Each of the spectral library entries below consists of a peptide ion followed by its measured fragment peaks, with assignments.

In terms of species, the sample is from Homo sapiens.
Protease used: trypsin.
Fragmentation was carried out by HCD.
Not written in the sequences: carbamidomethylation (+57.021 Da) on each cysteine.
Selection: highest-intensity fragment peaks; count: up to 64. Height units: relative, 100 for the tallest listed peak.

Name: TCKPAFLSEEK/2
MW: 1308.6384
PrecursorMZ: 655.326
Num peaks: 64
101.07 5
101.11 3 immonium K
102.06 2 immonium E
104.05 3
110.07 13
119.08 45
120.08 2 immonium F
129.10 100 y1-H2O
130.09 7 y1-NH3
133.04 3 immonium C(cam)
136.08 7
141.10 2 internal PA-CO
145.10 5
147.11 15 y1
169.10 5 internal PA
171.08 3
175.12 8
181.10 3
187.14 2
195.09 3
200.14 4
212.14 4
216.13 2
218.06 3
225.10 4
227.05 14
234.09 15 a2
237.13 2
240.13 4
258.14 9 y2-H2O
262.08 52 b2
271.12 4 b5-NH3++
272.11 5
274.19 5
276.14 3
276.15 9 y2
281.16 2
289.13 11 internal CK
316.16 5 internal PAF
390.18 5 b3
429.25 3 internal PAFL
492.23 8 y4
516.28 3 internal PAFLS
524.79 12 y9++
604.80 3 y10++
605.31 6 y5
607.34 3
622.80 6
623.84 10
637.33 3
637.39 2
645.32 4 internal PAFLSE
752.38 5 y6
774.36 4
793.42 5
823.42 4 y7
902.46 5 y8-H2O
920.47 77 y8
1035.55 6
1048.57 14 y9
1108.54 4
1118.58 2
1175.54 4
1182.58 2
P(correct): 0.99

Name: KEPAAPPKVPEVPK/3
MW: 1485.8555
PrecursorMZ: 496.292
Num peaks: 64
101.11 4 a1
102.06 5 immonium E
110.07 4
120.08 5
129.10 100 y1-H2O
130.09 6 y1-NH3
136.08 5
141.10 6
147.11 14 y1
169.10 12 b3-H2O++
175.12 3
183.15 3
195.11 3 internal PP
199.11 3 internal EP-CO
213.12 6
218.15 5
222.12 5
226.15 21 y2-H2O
227.10 11 internal EP
240.13 49 b2-H2O
241.12 9 b2-NH3
244.16 69 y2
248.65 4
252.13 4
253.17 3
258.14 10 b2
285.17 12 y5++
291.19 6
296.11 3
297.67 4 b6++
323.21 19 internal PPK
326.17 11 internal VPE
329.18 6
331.20 4
337.19 3 b3-H2O
343.23 9 y3
399.23 7
410.58 3 y12+++
422.28 3 internal PPKV
426.23 3 b4
447.28 4 y8++
459.77 3 b9++
478.26 6
480.24 7 b5-NH3
490.62 5 prec-NH3+++
531.32 5 y10++
560.31 5
569.33 33 y5
594.32 3 b6
615.37 31 y12++
622.35 3 b12++
643.39 5
648.37 4 internal PPKVPE
650.39 4 y6-H2O
661.40 4
668.40 7 y6
679.89 3 y13++
688.29 4
747.44 12
796.49 4 y7
830.36 4
893.54 10 y8
986.57 7
990.60 8 y9
P(correct): 0.99

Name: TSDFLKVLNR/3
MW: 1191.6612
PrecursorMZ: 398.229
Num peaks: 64
102.06 3
104.05 16
106.05 6
110.07 9
112.09 9 immonium R-NH3
115.09 3
116.07 16
120.08 93 immonium F
129.10 100
130.09 7
136.08 17
137.12 19
141.10 6
143.08 9
143.12 7
147.11 9
155.13 7
157.06 4
161.09 21 a2
169.10 6
171.08 3 b2-H2O
171.11 6
173.13 6
175.12 16 y1
181.14 3
185.16 7
187.14 20
189.09 9 b2
197.13 3
197.16 3
201.12 3
203.07 8 internal SD
215.14 8
218.15 14
233.16 12
235.11 22 internal DF-CO
242.19 10 internal LK
243.13 3
244.16 4
263.10 10 internal DF
268.21 3
272.13 3 y2-NH3
289.16 11 y2
300.15 8
306.69 6 y5-NH3++
315.21 12 y5++
332.24 3
350.13 20 internal SDF
371.75 3 y6++
402.20 3
402.25 32 y3
413.24 7
414.24 3
432.28 6
445.28 11 y7++
456.32 9
491.81 6
501.31 60 y4
502.80 8 y8++
546.31 15 y9++
629.41 50 y5
680.44 20
733.41 3
742.49 21 y6
P(correct): 0.99

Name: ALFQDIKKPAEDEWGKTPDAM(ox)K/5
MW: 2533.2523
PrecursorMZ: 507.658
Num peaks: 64
175.12 11
185.13 31 b2
186.12 18
193.10 17
201.12 19
213.09 10
233.16 31
242.19 10
244.09 15
257.20 20
259.11 22
261.16 10
276.13 44
289.14 35 y5++
292.16 14
294.15 14 y2
301.19 17 y3-CH4SO
339.66 11 y6++
365.18 37 y3
391.16 43 internal FQD
413.16 11 internal PAED
443.78 10
480.21 11 y4
504.25 13 prec-NH3^5
513.27 50 y5-CH4SO
518.29 21
525.26 22 y9++
547.52 12
572.28 14
572.79 11
577.26 100 y5
579.78 10
580.29 12
584.04 10
584.28 12
588.29 25
588.54 27
588.79 27
614.31 20 y6-CH4SO
616.29 10
671.00 11
671.34 20 b6-NH3
676.33 16
678.31 42 y6
686.67 10
692.34 33 y18+++
693.40 25
708.02 15
714.03 10
714.38 11
729.36 22
735.03 14 y19+++
735.36 29 y19+++ M+1
754.86 13
755.36 13
763.86 33 y14-CH4SO++
795.86 48 y14++
796.36 56 y14++ M+1
799.43 17 b7-NH3
829.41 17
836.92 10
859.91 15 y15++
863.43 24 y8
1026.51 11
P(correct): 0.99